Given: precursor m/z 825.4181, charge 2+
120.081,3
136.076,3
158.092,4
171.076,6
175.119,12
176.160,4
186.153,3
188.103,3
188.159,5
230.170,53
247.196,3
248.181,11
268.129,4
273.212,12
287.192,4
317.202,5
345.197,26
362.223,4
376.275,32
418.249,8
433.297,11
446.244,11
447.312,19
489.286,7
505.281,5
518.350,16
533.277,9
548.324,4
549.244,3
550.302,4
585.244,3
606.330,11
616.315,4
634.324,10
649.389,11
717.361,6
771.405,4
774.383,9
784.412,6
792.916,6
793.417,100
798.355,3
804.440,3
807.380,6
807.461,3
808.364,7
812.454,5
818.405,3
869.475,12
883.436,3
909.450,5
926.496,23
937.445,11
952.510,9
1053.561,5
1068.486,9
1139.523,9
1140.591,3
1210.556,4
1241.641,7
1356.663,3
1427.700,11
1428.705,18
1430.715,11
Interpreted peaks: 136.08 imm(Y); 230.17 tag ion; 317.20 a1; 345.20 b1; 376.28 y1; 418.25 a2; 446.24 b2; 447.31 y2; 505.28 a3; 518.35 y3; 533.28 b3; 606.33 a4; 616.32 b4-H2O; 634.32 b4; 649.39 y4; 717.36 b5-CH4SO; 774.38 b6-CH4SO; 793.42 precursor-CH4SO 2+; 812.45 y5; 869.48 y6; 937.45 b7-CH4SO; 952.51 y7-CH4SO; 1053.56 y8-CH4SO; 1068.49 b8-CH4SO; 1139.52 b9-CH4SO; 1140.59 y9-CH4SO; 1210.56 b10-CH4SO; 1241.64 y10-CH4SO
Best candidate: (+229.16)-DTSTM(+15.99)GYMAAK(+229.16) - firm
Modifications: a TMT 6/10/11-plex tag on the N-terminus, oxidation on M5 and a TMT 6/10/11-plex tag on K11
Precursor mass error: +0.6 ppm
Bonds covered: 10 of 10
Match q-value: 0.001
Protein: Heat shock protein 90 (D0V3X9)
Protein positions: 616-626
Residues the ladder does not order: none

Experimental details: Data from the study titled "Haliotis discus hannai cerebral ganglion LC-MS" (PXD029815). The sample under study is from Haliotis discus hannai. Experimental condition: run type: fraction series; material: cerebral ganglion; time of day: 00:00 (group D) and 12:00 (group L) mixed in TMT set. The digest was prepared with trypsin. Instrument: LTQ FT, HCD.